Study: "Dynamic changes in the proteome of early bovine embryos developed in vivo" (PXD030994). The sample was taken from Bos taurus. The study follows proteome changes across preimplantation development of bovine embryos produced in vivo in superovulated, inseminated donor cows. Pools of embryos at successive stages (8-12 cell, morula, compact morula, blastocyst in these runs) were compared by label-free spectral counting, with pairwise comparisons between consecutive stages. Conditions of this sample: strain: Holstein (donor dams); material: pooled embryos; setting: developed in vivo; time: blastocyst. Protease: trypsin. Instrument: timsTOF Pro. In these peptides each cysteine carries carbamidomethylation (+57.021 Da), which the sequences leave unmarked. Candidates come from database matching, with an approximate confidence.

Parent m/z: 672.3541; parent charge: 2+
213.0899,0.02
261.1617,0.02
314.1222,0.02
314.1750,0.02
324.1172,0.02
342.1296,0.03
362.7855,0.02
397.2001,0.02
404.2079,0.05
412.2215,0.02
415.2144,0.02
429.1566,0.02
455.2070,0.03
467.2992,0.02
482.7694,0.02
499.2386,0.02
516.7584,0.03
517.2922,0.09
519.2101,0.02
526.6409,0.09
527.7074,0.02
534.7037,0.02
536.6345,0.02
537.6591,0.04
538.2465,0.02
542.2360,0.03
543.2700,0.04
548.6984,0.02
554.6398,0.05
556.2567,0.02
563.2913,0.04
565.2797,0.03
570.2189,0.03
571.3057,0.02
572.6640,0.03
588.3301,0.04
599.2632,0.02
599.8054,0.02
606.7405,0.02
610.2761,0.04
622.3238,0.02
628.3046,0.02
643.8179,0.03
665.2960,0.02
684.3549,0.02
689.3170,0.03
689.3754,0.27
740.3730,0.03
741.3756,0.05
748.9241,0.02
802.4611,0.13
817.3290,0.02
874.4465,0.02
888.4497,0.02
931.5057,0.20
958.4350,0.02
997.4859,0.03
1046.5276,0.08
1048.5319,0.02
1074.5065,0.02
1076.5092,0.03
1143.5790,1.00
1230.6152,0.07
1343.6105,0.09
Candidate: LSPDELTALQEK
Match probability: 0.99
Modifications: none; Monoisotopic mass: 1342.6980 Da; Error: -3.2 ppm; Matched intensity: 64%; Bond coverage: 9 of 11; Organism: Bos taurus; Order not fixed by the main ion series: Q10-K12
Explained peaks: y3+ 404.2079 | y4+ 517.2922 | y5+ 588.3301 | y6+ 689.3754 | y7+ 802.4611 | y8+ 931.5057 | y9+ 1046.5276 | y10+ 1143.5790 | y11+ 1230.6152 | b5+ 542.2360 | y5-NH3+ 571.3057 | y10-H2O++ 563.2913 | internal PDE-H2O 324.1172 | internal PDE 342.1296 | internal ELTA 415.2144 | internal SPDE 429.1566 | internal PDEL 455.2070 | internal PDELT 556.2567